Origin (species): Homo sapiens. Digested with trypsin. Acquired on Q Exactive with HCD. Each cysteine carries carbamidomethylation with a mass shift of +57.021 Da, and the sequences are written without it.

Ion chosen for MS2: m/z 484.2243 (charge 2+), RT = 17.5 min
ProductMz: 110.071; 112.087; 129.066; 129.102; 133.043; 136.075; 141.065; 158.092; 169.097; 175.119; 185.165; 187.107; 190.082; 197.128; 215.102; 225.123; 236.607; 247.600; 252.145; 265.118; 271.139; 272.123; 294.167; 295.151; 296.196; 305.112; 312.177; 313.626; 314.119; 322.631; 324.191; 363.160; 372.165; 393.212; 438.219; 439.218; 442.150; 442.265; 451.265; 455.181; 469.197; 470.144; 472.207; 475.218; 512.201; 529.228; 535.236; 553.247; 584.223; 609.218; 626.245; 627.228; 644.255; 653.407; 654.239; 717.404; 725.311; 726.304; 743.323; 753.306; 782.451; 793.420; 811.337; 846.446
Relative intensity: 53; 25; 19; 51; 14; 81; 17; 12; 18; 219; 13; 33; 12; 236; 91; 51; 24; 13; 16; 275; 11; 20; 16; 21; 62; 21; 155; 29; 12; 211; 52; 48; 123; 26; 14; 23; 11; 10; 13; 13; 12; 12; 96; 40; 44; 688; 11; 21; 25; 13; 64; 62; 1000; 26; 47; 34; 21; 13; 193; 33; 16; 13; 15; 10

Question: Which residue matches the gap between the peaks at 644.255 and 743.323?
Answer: The match is valine (V): gap 99.068, residue mass 99.068.

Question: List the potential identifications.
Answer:
- [Gln->pyro-Glu]-QLVDGCHR [almost certain, 99%]

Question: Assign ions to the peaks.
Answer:
110.071 → immonium H
112.087 → immonium R-NH3
133.043 → immonium C(cam)
158.092 → y1-NH3
175.119 → y1
187.107 → internal VD-CO
197.128 → a2
215.102 → internal VD
225.123 → b2
265.118 → y4++
272.123 → internal VDG
294.167 → y2-H2O
295.151 → y2-NH3
296.196 → a3
312.177 → y2
313.626 → y5-H2O++
314.119 → y5-NH3++
322.631 → y5++
324.191 → b3
363.160 → y6-H2O++
372.165 → y6++
439.218 → b4
455.181 → y3-NH3
470.144 → internal DGCH
472.207 → y3
475.218 → precursor-H2O++
512.201 → y4-NH3
529.228 → y4
626.245 → y5-H2O
627.228 → y5-NH3
644.255 → y5
725.311 → y6-H2O
726.304 → y6-NH3
743.323 → y6

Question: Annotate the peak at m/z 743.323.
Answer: It is y6 at m/z 743.323: the last 6 residues (VDGCHR), charge 1+.